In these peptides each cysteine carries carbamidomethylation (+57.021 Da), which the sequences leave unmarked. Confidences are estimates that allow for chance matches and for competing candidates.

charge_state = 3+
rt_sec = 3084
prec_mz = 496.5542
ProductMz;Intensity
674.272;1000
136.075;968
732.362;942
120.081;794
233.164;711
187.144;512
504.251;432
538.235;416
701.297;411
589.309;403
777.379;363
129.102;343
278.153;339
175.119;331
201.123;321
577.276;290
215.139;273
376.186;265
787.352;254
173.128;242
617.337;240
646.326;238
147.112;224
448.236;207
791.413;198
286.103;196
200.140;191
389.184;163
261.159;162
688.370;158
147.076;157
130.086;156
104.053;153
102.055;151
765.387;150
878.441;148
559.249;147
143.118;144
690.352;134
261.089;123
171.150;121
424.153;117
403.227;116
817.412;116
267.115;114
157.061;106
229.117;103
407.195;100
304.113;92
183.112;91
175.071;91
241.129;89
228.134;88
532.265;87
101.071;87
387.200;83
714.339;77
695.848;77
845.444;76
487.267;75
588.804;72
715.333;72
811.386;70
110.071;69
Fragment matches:
y1 +K	147.11
y2 +M	278.15
y3 +E	407.20
y4 +M	538.24
y5 +Y	701.30
b3 +TRE	387.20
b5 +GN[+0.9840]	559.25
b6 +D	674.27
b7 +L	787.35
y1-H2O	129.10
y1-NH3	130.09
y3-H2O	389.18
b2-NH3	241.13
internal YME	424.15
immonium E	102.06
immonium M	104.05
immonium Y	136.08
Match: TREGN[+0.9840]DLYMEMK (near certain, 98%)
Modifications: deamidation on N5 | Molecular formula: C61H98N16O23S2 | Calculated monoisotopic mass: 1486.6432 Da | Precursor error: -1.6 ppm | Share of listed intensity explained: 34% | Observed mass: 1486.641 Da

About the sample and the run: Organism: Marchantia polymorpha. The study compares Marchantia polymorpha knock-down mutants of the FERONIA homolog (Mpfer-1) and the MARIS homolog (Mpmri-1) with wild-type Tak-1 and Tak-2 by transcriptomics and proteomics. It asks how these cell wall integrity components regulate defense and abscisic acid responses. Protease: trypsin. Fragmentation was carried out by HCD, with Q Exactive Plus as the instrument.